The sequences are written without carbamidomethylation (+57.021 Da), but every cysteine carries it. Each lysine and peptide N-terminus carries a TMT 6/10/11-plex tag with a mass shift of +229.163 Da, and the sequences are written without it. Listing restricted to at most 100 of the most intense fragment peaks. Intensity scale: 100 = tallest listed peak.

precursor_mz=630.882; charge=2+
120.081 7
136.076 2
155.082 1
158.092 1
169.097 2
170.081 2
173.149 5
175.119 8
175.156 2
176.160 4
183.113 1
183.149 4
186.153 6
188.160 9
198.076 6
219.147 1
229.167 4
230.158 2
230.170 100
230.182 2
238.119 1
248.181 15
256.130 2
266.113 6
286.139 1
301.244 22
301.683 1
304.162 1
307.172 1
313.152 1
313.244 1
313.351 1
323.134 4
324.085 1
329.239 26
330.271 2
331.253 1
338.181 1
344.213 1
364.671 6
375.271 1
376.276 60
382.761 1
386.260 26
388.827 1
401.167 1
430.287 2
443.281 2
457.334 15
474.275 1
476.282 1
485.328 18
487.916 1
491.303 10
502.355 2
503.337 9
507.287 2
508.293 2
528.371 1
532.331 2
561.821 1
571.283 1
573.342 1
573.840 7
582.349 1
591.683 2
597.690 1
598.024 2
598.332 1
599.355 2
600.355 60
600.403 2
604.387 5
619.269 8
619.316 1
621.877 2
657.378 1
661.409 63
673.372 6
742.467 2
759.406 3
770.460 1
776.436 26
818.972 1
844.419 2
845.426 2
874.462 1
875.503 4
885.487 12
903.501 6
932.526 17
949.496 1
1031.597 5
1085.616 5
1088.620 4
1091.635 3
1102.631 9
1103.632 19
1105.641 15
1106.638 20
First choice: VGVN[Deamidated]GLDK [firm]
Mods: deamidation on N4
Elemental formula: C50[13C]8H99N11[15N]2O17
Calculated monoisotopic mass: 1259.7491 Da
Cleavages seen: 7 of 7
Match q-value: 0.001
Protein: Osteoclast-stimulating factor 1 (OSTF1, Q92882)
Position in protein: 97-104
Order taken from the database: none
Annotation: cleaved tag at 230.17, y4+ at 661.41, b4+ at 600.36, y1+ at 376.28, b2+ at 386.26, b1+ at 329.24, y5+ at 776.44, a1+ at 301.24, b3+ at 485.33, y7+ at 932.53, a3+ at 457.33, b7+ at 885.49, y2+ at 491.30, y3+ at 604.39, y6+ at 875.50, y5-NH3+ at 759.41, a6+ at 742.47, precursor-H2O++ at 621.88, b5+ at 657.38, b6+ at 770.46, y2-NH3+ at 474.28, b4-H2O+ at 582.35, internal-N[Deamidated]GLD at 401.17, internal-N[Deamidated]GL at 286.14

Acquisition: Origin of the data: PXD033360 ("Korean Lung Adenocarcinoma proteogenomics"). The sample comes from Homo sapiens. Recorded for this sample: material: lung tissue; clinical group: never-smoker lung adenocarcinoma without EGFR or ALK alteration; extract: tryptic peptides, high-pH reversed-phase fraction, global proteome; fraction: 15. Protease: trypsin. Instrument and fragmentation method: Q Exactive, HCD.